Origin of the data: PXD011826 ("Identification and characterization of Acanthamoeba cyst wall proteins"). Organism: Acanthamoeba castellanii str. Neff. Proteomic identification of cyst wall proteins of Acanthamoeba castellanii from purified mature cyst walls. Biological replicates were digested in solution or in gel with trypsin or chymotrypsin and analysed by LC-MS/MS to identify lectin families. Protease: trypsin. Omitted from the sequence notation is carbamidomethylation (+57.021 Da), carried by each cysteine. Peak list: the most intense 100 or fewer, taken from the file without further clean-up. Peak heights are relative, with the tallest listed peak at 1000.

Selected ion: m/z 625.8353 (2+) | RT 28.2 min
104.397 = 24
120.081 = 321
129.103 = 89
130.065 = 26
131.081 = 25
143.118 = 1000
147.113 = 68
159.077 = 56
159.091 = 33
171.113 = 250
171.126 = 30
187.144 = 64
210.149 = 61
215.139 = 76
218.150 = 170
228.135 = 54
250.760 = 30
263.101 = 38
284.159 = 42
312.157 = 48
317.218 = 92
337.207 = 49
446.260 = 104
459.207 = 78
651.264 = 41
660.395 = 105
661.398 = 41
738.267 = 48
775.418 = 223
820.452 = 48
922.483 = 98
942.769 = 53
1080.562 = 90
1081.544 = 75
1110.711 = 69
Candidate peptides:
1. GIGTFDTLEVAK [confident]
Modified residues: none
Formula: C56H91N13O19
Precursor mass error: +0.5 ppm
Matched intensity: 82%
Cleavages seen: 9 of 11
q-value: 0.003
Protein match: Zinc finger protein (ACA1_066070, L8H071)
Location: 76-87
Species: Acanthamoeba castellanii
Precursor neutral mass: 1249.656 Da
Peak assignments:
120.081: F immonium
129.103: y(1)-H2O
131.081: int(GT-CO)
143.118: a(2)
147.113: y(1)
159.077: int(GT)
171.113: b(2)
187.144: int(TL-CO)
215.139: int(TL)
218.150: y(2)
228.135: b(3)
263.101: int(FD)
317.218: y(3)
446.260: y(4)
459.207: int(DTLE)
660.395: y(6)
661.398: y(6) M+1
775.418: y(7)
922.483: y(8)
1080.562: y(10)